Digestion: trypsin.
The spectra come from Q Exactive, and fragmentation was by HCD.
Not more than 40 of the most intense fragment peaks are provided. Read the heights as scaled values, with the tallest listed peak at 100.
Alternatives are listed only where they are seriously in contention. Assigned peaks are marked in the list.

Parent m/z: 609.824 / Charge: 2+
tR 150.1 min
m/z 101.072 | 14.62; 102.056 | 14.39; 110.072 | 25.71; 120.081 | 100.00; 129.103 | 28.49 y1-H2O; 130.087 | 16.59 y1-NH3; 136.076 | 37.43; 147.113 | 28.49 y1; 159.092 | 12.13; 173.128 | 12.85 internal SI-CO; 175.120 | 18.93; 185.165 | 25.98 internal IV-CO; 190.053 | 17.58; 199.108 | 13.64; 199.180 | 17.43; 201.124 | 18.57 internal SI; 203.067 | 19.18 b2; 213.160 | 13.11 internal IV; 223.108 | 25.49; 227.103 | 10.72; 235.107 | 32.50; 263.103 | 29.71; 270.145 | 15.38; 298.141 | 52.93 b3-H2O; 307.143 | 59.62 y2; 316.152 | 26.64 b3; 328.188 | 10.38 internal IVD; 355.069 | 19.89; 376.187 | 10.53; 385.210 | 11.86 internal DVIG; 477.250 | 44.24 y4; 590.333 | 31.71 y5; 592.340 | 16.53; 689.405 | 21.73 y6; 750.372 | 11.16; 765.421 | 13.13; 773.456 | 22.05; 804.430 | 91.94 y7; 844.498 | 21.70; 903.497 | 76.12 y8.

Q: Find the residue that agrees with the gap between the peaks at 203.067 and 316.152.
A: The spacing comes out at 113.085. That corresponds to leucine or isoleucine (L/I), residue mass 113.084.

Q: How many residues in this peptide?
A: 11 residues long.

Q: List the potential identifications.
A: DSIVDVIGIC(cam)K - 99%